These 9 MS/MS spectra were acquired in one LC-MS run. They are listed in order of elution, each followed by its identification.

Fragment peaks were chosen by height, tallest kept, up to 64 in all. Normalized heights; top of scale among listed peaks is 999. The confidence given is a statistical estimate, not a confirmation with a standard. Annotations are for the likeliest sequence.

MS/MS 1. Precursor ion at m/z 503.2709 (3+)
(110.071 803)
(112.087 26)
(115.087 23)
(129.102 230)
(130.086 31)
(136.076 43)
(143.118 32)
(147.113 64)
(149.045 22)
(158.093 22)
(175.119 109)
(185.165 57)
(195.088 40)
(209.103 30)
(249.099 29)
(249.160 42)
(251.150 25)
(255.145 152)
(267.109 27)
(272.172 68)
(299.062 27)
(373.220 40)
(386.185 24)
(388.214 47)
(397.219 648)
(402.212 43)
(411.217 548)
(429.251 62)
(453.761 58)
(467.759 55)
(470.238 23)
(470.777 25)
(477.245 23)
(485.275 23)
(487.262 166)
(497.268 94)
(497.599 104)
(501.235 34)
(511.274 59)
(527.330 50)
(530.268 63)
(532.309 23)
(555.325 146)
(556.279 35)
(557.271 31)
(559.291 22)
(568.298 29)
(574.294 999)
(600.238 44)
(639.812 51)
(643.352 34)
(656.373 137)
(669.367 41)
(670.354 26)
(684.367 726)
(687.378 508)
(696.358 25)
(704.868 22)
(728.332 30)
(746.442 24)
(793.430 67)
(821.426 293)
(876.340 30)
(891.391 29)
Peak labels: 175.119 y1, 272.172 y2, 373.220 y3, 487.262 y4, 574.294 y5, 687.378 y6, 477.245 y8++, 704.868 y12++, 555.325 b5, 684.367 b6, 821.426 b7, 411.217 b7++, 467.759 b8++, 511.274 b9++, 568.298 b10++, 158.093 y1-NH3, 255.145 y2-NH3, 470.238 y4-NH3, 556.279 y5-H2O, 557.271 y5-NH3, 669.367 y6-H2O, 670.354 y6-NH3, 639.812 y11-NH3++, 696.358 y12-NH3++, 402.212 b7-H2O++, 559.291 b10-H2O++, 185.165 a2, 527.330 a5, 656.373 a6, 793.430 a7, 497.268 precursor-H2O+++, 497.599 precursor-NH3+++, 249.099 int. EH-H2O, 251.150 int. HL, 267.109 int. EH, 110.071 immonium H, 112.087 immonium R-NH3
ID: VIRGEEHLSNTPR
Reliability: near certain
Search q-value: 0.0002
Residues the ladder does not order: I2-E5

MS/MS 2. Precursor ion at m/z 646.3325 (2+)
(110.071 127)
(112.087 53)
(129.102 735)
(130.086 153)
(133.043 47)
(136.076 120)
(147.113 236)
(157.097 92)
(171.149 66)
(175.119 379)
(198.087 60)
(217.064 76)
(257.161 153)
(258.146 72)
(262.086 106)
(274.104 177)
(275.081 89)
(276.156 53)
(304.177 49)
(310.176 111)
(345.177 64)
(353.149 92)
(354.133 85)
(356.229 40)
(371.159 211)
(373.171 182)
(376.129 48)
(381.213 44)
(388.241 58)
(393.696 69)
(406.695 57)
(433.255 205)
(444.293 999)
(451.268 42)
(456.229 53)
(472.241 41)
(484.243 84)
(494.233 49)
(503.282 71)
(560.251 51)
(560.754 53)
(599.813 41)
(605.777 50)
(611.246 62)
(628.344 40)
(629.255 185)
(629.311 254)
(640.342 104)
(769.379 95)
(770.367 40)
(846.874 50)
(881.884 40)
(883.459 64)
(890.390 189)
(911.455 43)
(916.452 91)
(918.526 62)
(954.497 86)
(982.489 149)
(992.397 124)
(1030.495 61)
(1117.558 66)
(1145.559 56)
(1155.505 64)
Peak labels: 147.113 y1, 310.176 y2, 381.213 y3, 275.081 b2, 406.695 b7++, 911.455 b8, 456.229 b8++, 982.489 b9, 1145.559 b10, 129.102 y1-H2O, 130.086 y1-NH3, 133.043 a1, 883.459 a8, 954.497 a9, 1117.558 a10, 112.087 immonium R-NH3, 136.076 immonium Y
ID: C[Carbamidomethyl]NVGRPQVAYK
Reliability: near certain
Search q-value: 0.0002
Residues the ladder does not order: C1-N2, V3-Q7

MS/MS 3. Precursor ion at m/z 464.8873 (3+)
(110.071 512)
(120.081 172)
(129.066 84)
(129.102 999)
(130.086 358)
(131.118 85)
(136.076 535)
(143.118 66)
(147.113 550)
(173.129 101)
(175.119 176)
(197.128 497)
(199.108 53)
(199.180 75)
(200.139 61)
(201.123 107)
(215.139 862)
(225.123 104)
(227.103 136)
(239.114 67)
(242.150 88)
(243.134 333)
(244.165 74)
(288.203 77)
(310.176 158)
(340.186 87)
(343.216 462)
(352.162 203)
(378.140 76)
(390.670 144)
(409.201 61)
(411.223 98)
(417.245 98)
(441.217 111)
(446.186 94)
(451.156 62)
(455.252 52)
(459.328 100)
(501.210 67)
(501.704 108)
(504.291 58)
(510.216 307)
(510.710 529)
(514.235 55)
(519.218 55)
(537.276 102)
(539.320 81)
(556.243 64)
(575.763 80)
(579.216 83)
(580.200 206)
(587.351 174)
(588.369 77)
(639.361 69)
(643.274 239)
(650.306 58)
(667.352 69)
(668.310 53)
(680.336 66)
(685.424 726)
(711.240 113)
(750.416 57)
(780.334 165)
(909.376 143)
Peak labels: 147.113 y1, 310.176 y2, 441.217 y3, 556.243 y4, 643.274 y5, 780.334 y6, 390.670 y6++, 909.376 y7, 519.218 y8++, 575.763 y9++, 243.134 b2, 129.102 y1-H2O, 130.086 y1-NH3, 446.186 y7-H2O++, 510.216 y8-H2O++, 510.710 y8-NH3++, 225.123 b2-H2O, 215.139 a2, 242.150 int. IQ, 110.071 immonium H, 136.076 immonium Y
ID: ELIQEHSDMYK
Reliability: near certain
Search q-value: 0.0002
Residues the ladder does not order: E1-L2

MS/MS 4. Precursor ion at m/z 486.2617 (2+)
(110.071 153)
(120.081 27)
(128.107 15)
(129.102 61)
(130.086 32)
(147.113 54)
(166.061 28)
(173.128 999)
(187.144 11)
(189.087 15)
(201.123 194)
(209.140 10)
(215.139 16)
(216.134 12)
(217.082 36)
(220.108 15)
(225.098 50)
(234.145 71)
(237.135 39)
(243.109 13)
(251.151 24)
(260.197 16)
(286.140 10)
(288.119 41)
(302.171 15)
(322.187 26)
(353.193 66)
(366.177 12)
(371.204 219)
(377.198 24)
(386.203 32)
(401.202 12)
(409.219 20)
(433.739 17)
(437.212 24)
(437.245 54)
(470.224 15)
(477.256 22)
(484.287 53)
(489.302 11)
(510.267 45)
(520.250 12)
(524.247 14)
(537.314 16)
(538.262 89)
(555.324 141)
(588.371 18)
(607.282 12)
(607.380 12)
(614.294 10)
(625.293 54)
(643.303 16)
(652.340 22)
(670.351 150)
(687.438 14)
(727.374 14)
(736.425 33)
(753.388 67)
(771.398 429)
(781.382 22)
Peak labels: 147.113 y1, 234.145 y2, 371.204 y3, 484.287 y4, 555.324 y5, 670.351 y6, 771.398 y7, 386.203 y7++, 201.123 b2, 302.171 b3, 129.102 y1-H2O, 130.086 y1-NH3, 216.134 y2-H2O, 353.193 y3-H2O, 537.314 y5-H2O, 652.340 y6-H2O, 753.388 y7-H2O, 377.198 y7-H2O++, 433.739 y8-H2O++, 470.224 b5-H2O, 173.128 a2, 477.256 precursor-H2O++, 187.144 int. LT-CO, 189.087 int. TD-CO, 215.139 int. LT, 217.082 int. TD, 225.098 int. HS, 251.151 int. IH, 288.119 int. TDA, 322.187 int. AIH, 401.202 int. LTDA, 409.219 int. AIHS, 437.212 int. DAIH, 110.071 immonium H
ID: SLTDAIHSK
Reliability: near certain
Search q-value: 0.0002
Residues the ladder does not order: S1-L2

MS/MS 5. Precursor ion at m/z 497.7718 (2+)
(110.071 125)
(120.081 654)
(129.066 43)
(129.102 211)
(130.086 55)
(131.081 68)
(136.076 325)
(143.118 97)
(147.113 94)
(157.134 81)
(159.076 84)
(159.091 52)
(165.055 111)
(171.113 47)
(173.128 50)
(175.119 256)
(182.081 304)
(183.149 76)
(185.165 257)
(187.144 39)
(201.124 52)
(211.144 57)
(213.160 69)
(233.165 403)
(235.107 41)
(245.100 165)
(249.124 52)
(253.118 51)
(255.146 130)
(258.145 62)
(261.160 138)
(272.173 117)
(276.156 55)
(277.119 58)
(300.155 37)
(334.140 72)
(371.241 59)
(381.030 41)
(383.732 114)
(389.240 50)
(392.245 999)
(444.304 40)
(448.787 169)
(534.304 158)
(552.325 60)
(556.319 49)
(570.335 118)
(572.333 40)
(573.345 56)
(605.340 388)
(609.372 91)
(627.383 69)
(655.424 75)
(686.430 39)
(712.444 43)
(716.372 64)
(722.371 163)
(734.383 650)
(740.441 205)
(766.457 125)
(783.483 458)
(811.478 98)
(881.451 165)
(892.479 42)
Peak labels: 175.119 y1, 272.173 y2, 371.241 y3, 534.304 y4, 605.340 y5, 734.383 y6, 881.451 y7, 261.160 b2, 255.146 y2-NH3, 716.372 y6-H2O, 233.165 a2, 120.081 immonium F, 136.076 immonium Y
ID: LFEAYVPR
Reliability: near certain
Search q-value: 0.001
Residues the ladder does not order: none

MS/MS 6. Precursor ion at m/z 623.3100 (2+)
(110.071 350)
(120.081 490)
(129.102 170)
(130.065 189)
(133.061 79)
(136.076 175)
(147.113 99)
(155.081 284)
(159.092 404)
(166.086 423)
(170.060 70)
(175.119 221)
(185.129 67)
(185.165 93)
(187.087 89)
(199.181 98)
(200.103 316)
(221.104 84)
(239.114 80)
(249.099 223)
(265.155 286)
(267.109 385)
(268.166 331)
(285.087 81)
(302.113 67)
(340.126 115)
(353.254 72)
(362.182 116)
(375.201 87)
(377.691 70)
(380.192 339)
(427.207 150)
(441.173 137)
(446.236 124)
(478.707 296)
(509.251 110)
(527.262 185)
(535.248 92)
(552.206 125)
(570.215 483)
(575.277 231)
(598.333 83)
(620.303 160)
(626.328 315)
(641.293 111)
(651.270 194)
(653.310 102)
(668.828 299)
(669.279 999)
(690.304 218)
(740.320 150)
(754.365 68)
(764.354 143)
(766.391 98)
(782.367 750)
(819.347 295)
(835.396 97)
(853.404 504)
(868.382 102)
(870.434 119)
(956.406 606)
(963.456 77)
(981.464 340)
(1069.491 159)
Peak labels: 166.086 y1, 265.155 y2, 340.126 b3, 441.173 b4, 570.215 b5, 669.279 b6, 782.367 b7, 853.404 b8, 427.207 b8++, 981.464 b9, 375.201 y3-H2O, 552.206 b5-H2O, 651.270 b6-H2O, 764.354 b7-H2O, 835.396 b8-H2O, 963.456 b9-H2O, 641.293 a6, 185.129 int. IA, 200.103 int. AQ, 221.104 int. HT-H2O, 239.114 int. HT, 110.071 immonium H, 120.081 immonium F
ID: SDHTEVIAQVF
Reliability: near certain
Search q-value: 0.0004
Residues the ladder does not order: S1-H3

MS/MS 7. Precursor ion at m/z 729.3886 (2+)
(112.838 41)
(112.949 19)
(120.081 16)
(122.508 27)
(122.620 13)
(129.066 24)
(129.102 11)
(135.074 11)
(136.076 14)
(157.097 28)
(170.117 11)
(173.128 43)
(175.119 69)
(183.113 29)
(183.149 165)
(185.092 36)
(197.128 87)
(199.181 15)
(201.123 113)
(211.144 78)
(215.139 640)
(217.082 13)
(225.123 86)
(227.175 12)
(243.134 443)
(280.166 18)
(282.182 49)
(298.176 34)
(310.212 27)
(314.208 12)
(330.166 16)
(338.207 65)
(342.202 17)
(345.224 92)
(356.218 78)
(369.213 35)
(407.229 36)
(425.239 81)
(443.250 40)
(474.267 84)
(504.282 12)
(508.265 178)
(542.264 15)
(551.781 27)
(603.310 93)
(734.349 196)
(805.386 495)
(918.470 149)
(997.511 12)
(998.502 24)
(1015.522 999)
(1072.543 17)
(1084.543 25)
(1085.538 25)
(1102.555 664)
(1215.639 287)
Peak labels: 175.119 y1, 345.224 y3, 474.267 y4, 603.310 y5, 734.349 y6, 805.386 y7, 918.470 y8, 1015.522 y9, 508.265 y9++, 1102.555 y10, 551.781 y10++, 1215.639 y11, 243.134 b2, 356.218 b3, 443.250 b4, 997.511 y9-H2O, 998.502 y9-NH3, 1084.543 y10-H2O, 1085.538 y10-NH3, 225.123 b2-H2O, 338.207 b3-H2O, 425.239 b4-H2O, 215.139 a2, 157.097 int. SP-CO, 173.128 int. IS-CO, 183.113 int. IS-H2O, 183.149 int. PI-CO, 185.092 int. SP, 199.181 int. II-CO, 201.123 int. IS, 211.144 int. PI, 227.175 int. II, 280.166 int. ISP-H2O, 282.182 int. PIA, 298.176 int. ISP, 314.208 int. IIS, 369.213 int. SPIA, 542.264 int. PIAME
ID: EIISPIAMEEGLR
Reliability: near certain
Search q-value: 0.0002
Residues the ladder does not order: E1-I2, G11-L12

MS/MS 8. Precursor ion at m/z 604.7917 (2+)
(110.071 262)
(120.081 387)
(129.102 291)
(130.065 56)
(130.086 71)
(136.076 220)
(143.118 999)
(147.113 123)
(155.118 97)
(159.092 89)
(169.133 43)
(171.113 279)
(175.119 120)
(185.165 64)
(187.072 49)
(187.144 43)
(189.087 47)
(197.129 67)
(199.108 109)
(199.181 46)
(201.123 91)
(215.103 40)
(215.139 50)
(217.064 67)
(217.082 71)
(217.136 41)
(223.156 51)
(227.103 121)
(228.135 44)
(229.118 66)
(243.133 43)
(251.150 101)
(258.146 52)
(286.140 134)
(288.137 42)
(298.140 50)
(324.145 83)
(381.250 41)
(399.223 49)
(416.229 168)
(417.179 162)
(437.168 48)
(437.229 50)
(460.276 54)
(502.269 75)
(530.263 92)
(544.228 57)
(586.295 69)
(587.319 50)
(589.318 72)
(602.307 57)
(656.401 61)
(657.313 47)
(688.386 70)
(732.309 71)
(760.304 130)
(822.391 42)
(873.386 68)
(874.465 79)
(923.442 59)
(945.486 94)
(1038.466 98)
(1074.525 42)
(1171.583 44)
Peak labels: 416.229 y3, 602.307 y4, 822.391 y6, 923.442 y7, 1038.466 y8, 171.113 b2, 286.140 b3, 143.118 a2, 258.146 a3, 189.087 int. DT-CO, 215.103 int. VD, 217.082 int. DT, 223.156 int. HL-CO, 251.150 int. HL, 324.145 int. WH, 437.168 int. DTGY, 437.229 int. WHL, 544.228 int. GYWH, 110.071 immonium H, 120.081 immonium F, 136.076 immonium Y, 159.092 immonium W
ID: AVDTGYWHLF
Reliability: near certain
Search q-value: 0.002
Residues the ladder does not order: A1-V2, G5-Y6, H8-F10

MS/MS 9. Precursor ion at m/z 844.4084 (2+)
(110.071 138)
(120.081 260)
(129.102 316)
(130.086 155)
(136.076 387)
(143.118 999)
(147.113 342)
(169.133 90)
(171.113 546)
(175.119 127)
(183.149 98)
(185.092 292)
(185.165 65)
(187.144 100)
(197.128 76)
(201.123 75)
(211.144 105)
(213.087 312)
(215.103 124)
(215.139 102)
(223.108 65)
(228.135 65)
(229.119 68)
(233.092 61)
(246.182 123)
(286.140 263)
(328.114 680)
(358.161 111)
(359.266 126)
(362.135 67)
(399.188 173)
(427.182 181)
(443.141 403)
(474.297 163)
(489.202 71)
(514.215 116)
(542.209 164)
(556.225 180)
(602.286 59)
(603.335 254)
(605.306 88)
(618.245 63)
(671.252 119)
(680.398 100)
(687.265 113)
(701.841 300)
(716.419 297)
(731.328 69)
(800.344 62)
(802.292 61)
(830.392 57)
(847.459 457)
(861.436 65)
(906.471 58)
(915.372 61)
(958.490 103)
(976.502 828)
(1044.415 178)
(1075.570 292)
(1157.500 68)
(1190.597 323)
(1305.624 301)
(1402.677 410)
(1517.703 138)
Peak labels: 147.113 y1, 246.182 y2, 359.266 y3, 474.297 y4, 603.335 y5, 716.419 y6, 847.459 y7, 976.502 y8, 1075.570 y9, 1190.597 y10, 1305.624 y11, 1402.677 y12, 701.841 y12++, 1517.703 y13, 171.113 b2, 286.140 b3, 129.102 y1-H2O, 130.086 y1-NH3, 958.490 y8-H2O, 143.118 a2, 185.092 int. DP-CO, 201.123 int. VE-CO, 213.087 int. DP, 215.103 int. VD, 229.119 int. VE, 328.114 int. DPD, 358.161 int. LED, 427.182 int. VDPD, 443.141 int. DPDD, 489.202 int. MLED, 556.225 int. PDDVE, 687.265 int. PDDVEM
ID: AVDPDDVEMLEDLVK
Reliability: near certain
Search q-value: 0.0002
Residues the ladder does not order: A1-V2

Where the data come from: The proteins underwent trypsin digestion. The instrument in this experiment was Orbitrap Exploris 480; ions were fragmented by HCD.